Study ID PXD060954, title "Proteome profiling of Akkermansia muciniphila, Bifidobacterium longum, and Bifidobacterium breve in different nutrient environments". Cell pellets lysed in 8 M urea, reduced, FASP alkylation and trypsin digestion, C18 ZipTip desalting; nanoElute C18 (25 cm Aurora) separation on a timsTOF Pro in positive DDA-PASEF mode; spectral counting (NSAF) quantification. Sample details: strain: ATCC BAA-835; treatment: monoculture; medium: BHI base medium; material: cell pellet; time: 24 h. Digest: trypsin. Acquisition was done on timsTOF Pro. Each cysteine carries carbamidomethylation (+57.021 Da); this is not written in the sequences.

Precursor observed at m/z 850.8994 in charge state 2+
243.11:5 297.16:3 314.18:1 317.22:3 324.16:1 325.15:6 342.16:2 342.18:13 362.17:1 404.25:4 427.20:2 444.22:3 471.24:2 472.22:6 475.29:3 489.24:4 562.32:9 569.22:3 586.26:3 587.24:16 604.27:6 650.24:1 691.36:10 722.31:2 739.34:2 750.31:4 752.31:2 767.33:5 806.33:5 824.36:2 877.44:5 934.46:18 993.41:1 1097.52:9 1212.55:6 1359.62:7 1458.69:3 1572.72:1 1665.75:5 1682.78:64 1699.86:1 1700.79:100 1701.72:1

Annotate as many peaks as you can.
y3 317.22
y4 404.25
y5 475.29
y6 562.32
y7 691.36
y8 877.44
y9 934.46
y10 1097.52
y11 1212.55
y12 1359.62
y13 1458.69
y14 1572.72
b2 243.11
b3 342.18
b4 489.24
b5 604.27
b6 767.33
b7 824.36
b3-H2O 324.16
b3-NH3 325.15
b4-H2O 471.24
b4-NH3 472.22
b5-H2O 586.26
b5-NH3 587.24
b6-NH3 750.31
b8-NH3 993.41
a3 314.18
a6 739.34
parent 1700.79
int VFD 362.17

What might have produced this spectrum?
QNVFDYGWESASLGK
Chance of being right: 99%
Other candidates: none

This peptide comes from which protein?
PA14 domain-containing protein (Amuc_1246, B2URI6), residues 263 to 277.

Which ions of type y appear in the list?
y3, y4, y5, y6, y7, y8, y9, y10, y11, y12, y13 and y14.

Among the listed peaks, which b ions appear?
b2, b3, b4, b5, b6 and b7.